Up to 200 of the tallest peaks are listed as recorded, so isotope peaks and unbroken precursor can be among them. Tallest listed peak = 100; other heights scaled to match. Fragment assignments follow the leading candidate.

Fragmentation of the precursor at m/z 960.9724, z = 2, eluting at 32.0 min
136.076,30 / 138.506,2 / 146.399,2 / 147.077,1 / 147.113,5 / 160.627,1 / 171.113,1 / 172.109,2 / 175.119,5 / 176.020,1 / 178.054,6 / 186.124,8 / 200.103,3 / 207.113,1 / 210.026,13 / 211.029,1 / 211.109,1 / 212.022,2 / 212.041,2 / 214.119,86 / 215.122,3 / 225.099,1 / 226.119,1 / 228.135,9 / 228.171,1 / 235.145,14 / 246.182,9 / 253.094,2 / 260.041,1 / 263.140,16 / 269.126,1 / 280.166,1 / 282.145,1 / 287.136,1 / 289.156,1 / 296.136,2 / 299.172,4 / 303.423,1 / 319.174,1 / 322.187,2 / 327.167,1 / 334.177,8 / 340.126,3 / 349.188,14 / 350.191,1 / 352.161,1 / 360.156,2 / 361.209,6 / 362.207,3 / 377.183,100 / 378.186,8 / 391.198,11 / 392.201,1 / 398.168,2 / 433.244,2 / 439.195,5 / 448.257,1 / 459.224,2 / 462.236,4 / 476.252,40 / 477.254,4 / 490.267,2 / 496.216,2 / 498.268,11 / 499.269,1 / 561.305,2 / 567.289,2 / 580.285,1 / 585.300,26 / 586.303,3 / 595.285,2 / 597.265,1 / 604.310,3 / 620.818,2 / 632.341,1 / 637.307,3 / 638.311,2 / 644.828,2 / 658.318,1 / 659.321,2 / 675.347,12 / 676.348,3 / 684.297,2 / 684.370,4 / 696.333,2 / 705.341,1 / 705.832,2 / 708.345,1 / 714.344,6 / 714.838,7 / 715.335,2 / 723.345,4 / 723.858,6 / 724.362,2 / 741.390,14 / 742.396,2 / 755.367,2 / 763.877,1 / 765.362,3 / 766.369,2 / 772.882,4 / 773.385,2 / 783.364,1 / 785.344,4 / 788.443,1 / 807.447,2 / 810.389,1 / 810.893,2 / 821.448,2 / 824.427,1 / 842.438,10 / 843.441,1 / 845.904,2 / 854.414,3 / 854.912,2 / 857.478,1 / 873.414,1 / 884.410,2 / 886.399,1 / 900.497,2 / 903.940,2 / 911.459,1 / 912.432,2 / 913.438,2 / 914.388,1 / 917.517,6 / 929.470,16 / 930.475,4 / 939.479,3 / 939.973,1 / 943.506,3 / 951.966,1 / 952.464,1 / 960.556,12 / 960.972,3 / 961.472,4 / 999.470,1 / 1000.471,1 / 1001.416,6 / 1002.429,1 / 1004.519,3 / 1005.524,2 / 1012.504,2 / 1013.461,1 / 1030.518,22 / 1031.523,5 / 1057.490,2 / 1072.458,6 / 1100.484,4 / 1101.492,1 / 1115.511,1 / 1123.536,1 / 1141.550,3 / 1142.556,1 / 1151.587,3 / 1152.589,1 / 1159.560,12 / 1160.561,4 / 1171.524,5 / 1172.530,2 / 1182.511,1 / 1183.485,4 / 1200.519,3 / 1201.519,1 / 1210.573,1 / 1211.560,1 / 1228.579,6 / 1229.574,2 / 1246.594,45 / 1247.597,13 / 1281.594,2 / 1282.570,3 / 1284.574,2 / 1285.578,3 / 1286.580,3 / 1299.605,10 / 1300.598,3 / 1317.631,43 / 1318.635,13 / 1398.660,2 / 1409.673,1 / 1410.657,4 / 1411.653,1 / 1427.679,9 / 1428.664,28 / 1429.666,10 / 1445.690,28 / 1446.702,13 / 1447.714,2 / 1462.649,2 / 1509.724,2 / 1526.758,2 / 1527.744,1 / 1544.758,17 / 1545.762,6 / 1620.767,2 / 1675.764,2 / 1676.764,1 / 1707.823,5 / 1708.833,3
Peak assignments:
136.076,Imm-Y
147.113,y(1)
172.109,int QA-CO
186.124,a(2)
200.103,int QA
214.119,b(2)
215.122,b(2) isotope
225.099,int SH
228.135,int VQ
228.171,y(2)-H2O
235.145,int VY-CO
246.182,y(2)
253.094,int HD
263.140,int VY
269.126,int QAS-H2O
287.136,int QAS
299.172,int VQA
340.126,int SHD
349.188,a(3)
350.191,a(3) isotope
352.161,int HDV
361.209,y(3)
362.207,int VYV
377.183,b(3)
378.186,b(3) isotope
391.198,int YVQ
392.201,int YVQ isotope
439.195,int VSHD
448.257,a(4)
462.236,int YVQA
476.252,b(4)
477.254,b(4) isotope
490.267,int VYVQ
498.268,y(4)
499.269,y(4) isotope
567.289,y(5)-H2O
580.285,y(11)++
585.300,y(5)
586.303,y(5) isotope
604.310,b(5)
658.318,b(6)-NH3
659.321,y(13)++
675.347,b(6)
676.348,b(6) isotope
684.370,y(6)
714.344,y(14)-H2O++
714.838,y(14)-NH3++
715.335,y(14)-NH3++ isotope
723.345,y(14)++
741.390,y(7)
742.396,y(7) isotope
763.877,y(15)-H2O++
772.882,y(15)++
773.385,y(15)++ isotope
824.427,y(8)-H2O
842.438,y(8)
843.441,y(8) isotope
845.904,y(16)-NH3++
854.414,y(16)++
854.912,y(16)++ isotope
873.414,b(8)-H2O
911.459,y(9)-H2O
929.470,y(9)
930.475,y(9) isotope
951.966,p-H2O++
952.464,p-H2O++ isotope
960.972,p++
961.472,p++ isotope
1012.504,y(10)-H2O
1030.518,y(10)
1031.523,y(10) isotope
1141.550,y(11)-H2O
1142.556,y(11)-H2O isotope
1159.560,y(11)
1160.561,y(11) isotope
1228.579,y(12)-H2O
1229.574,y(12)-H2O isotope
1246.594,y(12)
1247.597,y(12) isotope
1317.631,y(13)
1318.635,y(13) isotope
1427.679,y(14)-H2O
1428.664,y(14)-NH3
1429.666,y(14)-NH3 isotope
1445.690,y(14)
1446.702,y(14) isotope
1447.714,y(14) 2nd isotope
1526.758,y(15)-H2O
1544.758,y(15)
1545.762,y(15) isotope
1675.764,b(16)
1676.764,b(16) isotope
1707.823,y(16)
1708.833,y(16) isotope
Peptide call: [Carbamyl]-AVYVQASETSTGVSHDVK
Est. probability: 0.90
Calculated monoisotopic mass: 1919.9225 Da
Backbone bonds with an ion: 16 of 17
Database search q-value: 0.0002
Species: Candidatus Nitrospira

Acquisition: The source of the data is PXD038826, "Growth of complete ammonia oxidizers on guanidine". Taxon: Candidatus Nitrospira inopinata. Digestion was done with trypsin. Mass spectrometer: Q Exactive HF. Fragmentation method: HCD.